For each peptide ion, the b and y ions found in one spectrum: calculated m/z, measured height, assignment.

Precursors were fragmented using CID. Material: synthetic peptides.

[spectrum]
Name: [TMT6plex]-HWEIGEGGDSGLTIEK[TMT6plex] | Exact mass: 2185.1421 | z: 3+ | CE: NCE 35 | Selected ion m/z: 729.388
m/z          int          Annotation
======================================
832.534      100          y5
505.318      88           y2
784.881      61           b13^2
719.450      53           y4
677.815      52           b11^2
618.402      42           y3
905.944      39           b15^2
841.423      30           b14^2
605.788      24           b9^2
376.276      23           y1
649.304      19           b10^2
795.435      14           b4
889.556      14           y6
734.357      12           b12^2
682.351      10           b3
696.364      8            y12^2
981.499      7            b6
491.253      5            b6^2
548.275      4            b8^2
852.457      4            b5
976.588      4            y7
519.764      3            b7^2
603.332      3            y10^2
817.428      3            y14^2
1095.542     3            b8
1210.569     3            b9
367.229      2            b1
488.797      2            y7^2
667.854      2            y11^2
752.906      2            y13^2
1038.521     2            b7
1354.623     2            b11
341.679      1            b3^2
360.229      1            y4^2
398.221      1            b4^2
416.771      1            y5^2
546.311      1            y8^2
553.308      1            b2
574.822      1            y9^2
1091.615     1            y8
1205.657     1            y10
1297.601     1            b10
1467.707     1            b12

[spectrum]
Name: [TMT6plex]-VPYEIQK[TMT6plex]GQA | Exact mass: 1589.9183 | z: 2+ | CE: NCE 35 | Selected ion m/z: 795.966
m/z          int          Annotation
======================================
1262.694     100          y9
329.239      41           b1
632.393      29           y4
658.903      19           b7^2
751.443      18           b9^2
760.451      17           y5
718.397      16           b4
873.536      12           y6
687.413      10           b8^2
1002.578     5            y7
831.481      4            b5
959.540      4            b6
589.355      3            b3
1165.641     2            y8

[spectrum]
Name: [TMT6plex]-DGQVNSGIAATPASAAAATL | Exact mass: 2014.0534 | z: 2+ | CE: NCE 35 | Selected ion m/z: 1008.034
m/z          int          Annotation
======================================
1243.648     100          b11
1142.600     88           b10
873.468      51           y10
772.420      45           y9
1071.563     23           b9
887.442      22           b7
944.505      13           y11
1015.542     13           y12
629.346      8            b4
1640.844     8            b16
743.389      7            b5
830.421      6            b6
1411.738     6            b13
1569.807     6            b15
345.197      4            b1
530.277      4            b3
1000.526     4            b8
1498.770     4            b14
1711.881     4            b17
1185.647     3            y14
1272.679     3            y15
1386.722     3            y16
446.261      2            y5
604.330      2            y7
1128.626     2            y13
1670.871     1            y19

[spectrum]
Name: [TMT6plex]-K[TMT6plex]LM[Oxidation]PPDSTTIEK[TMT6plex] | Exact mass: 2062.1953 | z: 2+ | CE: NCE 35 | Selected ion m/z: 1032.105
m/z          int          Annotation
======================================
907.530      100          y6
1216.662     81           y9
1156.680     78           b6
1022.557     66           y7
847.548      48           b3
587.428      36           b1
700.512      25           b2
376.276      22           y1
618.402      19           y3
844.471      19           b11^2
1476.782     16           y11
1687.934     16           b11
505.318      11           y2
944.600      11           b4
578.844      9            b6^2
719.450      7            y4
779.949      7            b10^2
1363.698     7            y10
1558.891     7            b10
1119.609     5            y8
560.308      4            y8^2
682.352      3            y10^2
820.498      3            y5
511.782      2            y7^2
672.883      2            b8^2
1041.653     2            b5
1344.760     2            b8
1445.807     2            b9

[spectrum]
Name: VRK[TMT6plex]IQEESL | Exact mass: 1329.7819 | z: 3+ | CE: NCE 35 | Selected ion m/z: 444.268
m/z          int          Annotation
======================================
600.351      100          b8^2
556.835      52           b7^2
427.792      31           b5^2
219.134      13           y2
363.763      11           b4^2
492.314      9            b6^2
132.102      5            y1
477.219      3            y4
348.177      2            y3
538.313      2            y7^2
605.278      2            y5
256.177      1            b2

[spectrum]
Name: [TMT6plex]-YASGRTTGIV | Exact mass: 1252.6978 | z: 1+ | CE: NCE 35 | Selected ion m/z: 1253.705
m/z          int          Annotation
======================================
1136.626     100          b9
764.425      36           b5
1023.542     28           b8
464.271      18           b2
551.303      16           b3
861.479      14           y9
608.324      11           b4
790.442      11           y8
865.473      11           b6
393.234      9            b1
703.410      9            y7
966.521      9            b7
646.388      4            y6

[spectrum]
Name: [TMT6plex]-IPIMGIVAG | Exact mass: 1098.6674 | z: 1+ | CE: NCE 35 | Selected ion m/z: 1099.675
m/z          int          Annotation
======================================
953.606      100          b7
854.537      90           b6
1024.643     78           b8
741.453      37           b5
757.428      29           y8
684.432      23           b4
343.254      14           b1
553.391      14           b3
440.307      3            b2
547.291      2            y6